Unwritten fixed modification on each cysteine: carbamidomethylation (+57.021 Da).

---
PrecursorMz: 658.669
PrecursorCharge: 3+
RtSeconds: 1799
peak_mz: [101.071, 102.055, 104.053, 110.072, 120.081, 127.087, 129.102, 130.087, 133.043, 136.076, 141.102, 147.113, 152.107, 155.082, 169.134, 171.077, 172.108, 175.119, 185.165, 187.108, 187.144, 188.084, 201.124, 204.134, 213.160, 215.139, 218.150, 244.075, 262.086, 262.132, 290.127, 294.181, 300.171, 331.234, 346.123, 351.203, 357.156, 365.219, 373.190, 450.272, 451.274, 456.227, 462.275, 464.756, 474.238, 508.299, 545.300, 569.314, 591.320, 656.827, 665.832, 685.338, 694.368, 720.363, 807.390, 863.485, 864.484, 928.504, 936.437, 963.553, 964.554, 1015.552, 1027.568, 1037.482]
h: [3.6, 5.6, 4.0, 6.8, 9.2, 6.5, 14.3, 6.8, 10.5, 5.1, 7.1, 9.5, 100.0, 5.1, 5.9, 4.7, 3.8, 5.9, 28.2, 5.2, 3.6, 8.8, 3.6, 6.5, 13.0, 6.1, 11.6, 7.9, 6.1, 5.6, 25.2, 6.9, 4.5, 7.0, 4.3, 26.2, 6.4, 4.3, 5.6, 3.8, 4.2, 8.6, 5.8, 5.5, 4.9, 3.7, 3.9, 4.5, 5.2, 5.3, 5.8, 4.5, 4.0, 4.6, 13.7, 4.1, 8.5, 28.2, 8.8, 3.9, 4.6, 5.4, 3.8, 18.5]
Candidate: IVCTIGPK(cr)TESEEMLAK
How sure: 99%
Modifications: crotonylation on K8; Molecular formula: C85H144N20O29S2; Monoisotopic mass: 1972.9850 Da; Protein: Pyruvate kinase I (pykF, P0AD62); Protein's organism: Escherichia coli; Residues the ladder does not order: I1-V2, I5-G6, P7-K8
Interpreted peaks:
  102.055 immonium E
  104.053 immonium M
  129.102 y(1)-H2O
  130.087 y(1)-NH3
  133.043 immonium C(cam)
  147.113 y(1)
  185.165 a(2)
  201.124 y(2)-NH3
  213.160 b(2)
  218.150 y(2)
  331.234 y(3)
  346.123 internal ESE
  351.203 internal GPK(cr)
  373.190 b(3)
  456.227 b(4)-H2O
  462.275 y(4)
  474.238 b(4)
  569.314 b(5)-H2O
  591.320 y(5)
  656.827 y(11)-H2O++
  665.832 y(11)++
  685.338 y(12)-H2O++
  720.363 y(6)
  807.390 y(7)
  936.437 y(8)
  1037.482 y(9)

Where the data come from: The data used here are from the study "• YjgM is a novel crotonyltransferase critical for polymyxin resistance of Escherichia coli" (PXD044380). Derived from Escherichia coli. Recorded for this sample: material: whole-cell protein; genotype: wild type; extract: crotonyl-lysine peptide enrichment. The digest was prepared with trypsin. MS2 spectra: HCD, acquired on Q Exactive.